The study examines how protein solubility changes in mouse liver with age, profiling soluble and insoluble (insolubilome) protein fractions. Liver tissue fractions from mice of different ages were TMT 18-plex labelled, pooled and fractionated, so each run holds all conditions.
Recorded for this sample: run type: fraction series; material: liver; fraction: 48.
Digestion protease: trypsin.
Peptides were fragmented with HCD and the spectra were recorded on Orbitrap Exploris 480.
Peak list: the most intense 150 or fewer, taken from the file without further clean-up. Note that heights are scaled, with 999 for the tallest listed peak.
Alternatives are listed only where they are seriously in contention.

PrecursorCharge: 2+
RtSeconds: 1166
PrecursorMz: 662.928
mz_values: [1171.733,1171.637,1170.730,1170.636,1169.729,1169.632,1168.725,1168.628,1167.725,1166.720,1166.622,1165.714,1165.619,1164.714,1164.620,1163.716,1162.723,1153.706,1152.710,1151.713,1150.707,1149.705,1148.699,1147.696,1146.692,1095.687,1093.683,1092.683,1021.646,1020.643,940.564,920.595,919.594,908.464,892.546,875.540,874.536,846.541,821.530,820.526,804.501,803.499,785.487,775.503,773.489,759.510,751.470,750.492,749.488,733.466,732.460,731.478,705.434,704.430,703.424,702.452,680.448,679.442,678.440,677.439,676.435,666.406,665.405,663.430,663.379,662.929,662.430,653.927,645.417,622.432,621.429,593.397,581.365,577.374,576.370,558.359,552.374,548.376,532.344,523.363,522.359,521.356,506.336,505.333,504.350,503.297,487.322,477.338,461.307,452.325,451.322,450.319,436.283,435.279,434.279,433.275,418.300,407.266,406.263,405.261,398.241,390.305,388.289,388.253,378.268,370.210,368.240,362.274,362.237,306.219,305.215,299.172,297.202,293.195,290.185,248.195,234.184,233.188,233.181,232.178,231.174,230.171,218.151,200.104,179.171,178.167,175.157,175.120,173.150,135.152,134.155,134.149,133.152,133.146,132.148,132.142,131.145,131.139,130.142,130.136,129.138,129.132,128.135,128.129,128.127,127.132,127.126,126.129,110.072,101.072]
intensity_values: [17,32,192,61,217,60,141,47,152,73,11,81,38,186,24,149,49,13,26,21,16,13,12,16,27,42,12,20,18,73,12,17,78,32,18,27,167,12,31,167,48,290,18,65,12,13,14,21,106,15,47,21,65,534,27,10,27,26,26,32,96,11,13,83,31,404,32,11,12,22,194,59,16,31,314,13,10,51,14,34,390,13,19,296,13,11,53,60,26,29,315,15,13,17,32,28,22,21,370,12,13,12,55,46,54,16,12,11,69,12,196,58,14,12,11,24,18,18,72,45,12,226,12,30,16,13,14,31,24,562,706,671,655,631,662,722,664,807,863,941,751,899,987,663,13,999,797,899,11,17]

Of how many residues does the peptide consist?
Number of residues: 7.

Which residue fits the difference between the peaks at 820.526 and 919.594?
The step is 99.068; valine (V) has residue mass 99.068 and matches it.

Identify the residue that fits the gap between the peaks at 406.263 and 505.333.
They sit 99.070 apart, and that matches valine (V) (residue mass 99.068).

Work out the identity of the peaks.
imm. Q (101.072), reporter (126.129), reporter (127.126), reporter (127.132), reporter (128.127), reporter (128.129), reporter (128.135), reporter (129.132), reporter (129.138), reporter (130.136), reporter (130.142), reporter (131.139), reporter (131.145), reporter (132.142), reporter (132.148), reporter (133.146), reporter (133.152), reporter (134.149), reporter (134.155), reporter (135.152), AQ internal (200.104), VAQ internal (299.172), tag ion (305.215), tag ion 13C (306.219), AQVA internal (370.210), a1 (378.268), VAQV internal (398.241), b1 (406.263), b1 13C (407.266), y1 (451.322), y1 13C (452.325), a2 (477.338), b2-H2O (487.322), y2-H2O (504.350), b2 (505.333), b2 13C (506.336), y2 (522.359), y2 13C (523.363), a3 (548.376), b3-H2O (558.359), b3 (576.370), b3 13C (577.374), y3 (621.429), y3 13C (622.432), precursor-H2O++ (653.927), precursor++ (662.929), precursor++ 13C (663.430), a4 (676.435), a4 13C (677.439), a4 13C2 (678.440), b4 (704.430), b4 13C (705.434), y4-H2O (731.478), y4-NH3 (732.460), y4-NH3 13C (733.466), y4 (749.488), y4 13C (750.492), a5 (775.503), b5-H2O (785.487), b5 (803.499), b5 13C (804.501), y5 (820.526), y5 13C (821.530), a6 (846.541), b6 (874.536), b6 13C (875.540), y6 (919.594), y6 13C (920.595)

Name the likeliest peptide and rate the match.
(tmtpro)-TVAQVAK(tmtpro) (confidence 99%)

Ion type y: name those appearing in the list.
y1, y2, y3, y4, y5 and y6.